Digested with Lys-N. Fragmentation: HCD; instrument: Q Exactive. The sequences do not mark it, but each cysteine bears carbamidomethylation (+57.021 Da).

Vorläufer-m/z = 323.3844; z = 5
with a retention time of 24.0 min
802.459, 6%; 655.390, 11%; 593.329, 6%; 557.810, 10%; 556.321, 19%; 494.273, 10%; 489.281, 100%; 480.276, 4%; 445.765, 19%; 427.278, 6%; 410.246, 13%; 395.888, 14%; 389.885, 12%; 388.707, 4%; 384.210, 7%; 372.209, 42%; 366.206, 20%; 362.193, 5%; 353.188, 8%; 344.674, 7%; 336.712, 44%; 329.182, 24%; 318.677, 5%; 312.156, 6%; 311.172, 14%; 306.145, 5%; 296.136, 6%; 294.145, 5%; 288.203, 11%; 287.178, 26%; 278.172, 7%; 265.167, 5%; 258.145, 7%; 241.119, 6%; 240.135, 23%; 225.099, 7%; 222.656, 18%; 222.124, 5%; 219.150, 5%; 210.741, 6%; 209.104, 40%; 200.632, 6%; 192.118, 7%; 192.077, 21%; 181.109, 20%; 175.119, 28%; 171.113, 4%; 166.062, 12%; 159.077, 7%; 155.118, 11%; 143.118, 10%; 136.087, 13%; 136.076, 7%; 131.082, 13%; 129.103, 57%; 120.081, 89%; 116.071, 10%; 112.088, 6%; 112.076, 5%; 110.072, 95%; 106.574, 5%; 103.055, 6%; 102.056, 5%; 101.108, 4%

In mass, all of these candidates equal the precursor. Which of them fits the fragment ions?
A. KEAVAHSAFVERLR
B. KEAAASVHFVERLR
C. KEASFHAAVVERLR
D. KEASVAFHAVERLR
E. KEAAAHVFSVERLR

Answer A: KEAVAHSAFVERLR. Ion types: b and y; matched: 16 for A, 8 for B, 7 for C, 7 for D and 7 for E.

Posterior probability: 0.99
Assigned peaks: 175.119 = y1, 288.203 = y2, 222.656 = y3(2+), 287.178 = y4(2+), 336.712 = y5(2+), 410.246 = y6(2+), 445.765 = y7(2+), 489.281 = y8(2+), 557.810 = y9(2+), 372.209 = y9(3+), 593.329 = y10(2+), 395.888 = y10(3+), 258.145 = b2, 329.182 = b3, 318.677 = b6(2+), 362.193 = b7(2+), 427.278 = y3-NH3, 556.321 = y4-NH3, 278.172 = y4-H2O(2+), 655.390 = y5-NH3, 802.459 = y6-NH3, 480.276 = y8-H2O(2+), 240.135 = b2-H2O, 241.119 = b2-NH3, 311.172 = b3-H2O, 312.156 = b3-NH3, 353.188 = b7-H2O(2+), 388.707 = b8-H2O(2+), 101.108 = a1, 131.082 = int. SA-CO, 143.118 = int. AV-CO, 159.077 = int. SA, 171.113 = int. AV, 181.109 = int. AH-CO, 209.104 = int. AH, 225.099 = int. HS, 296.136 = int. AHS, 306.145 = int. SAF, 102.056 = immonium E, 110.072 = immonium H, 112.088 = immonium R-NH3, 120.081 = immonium F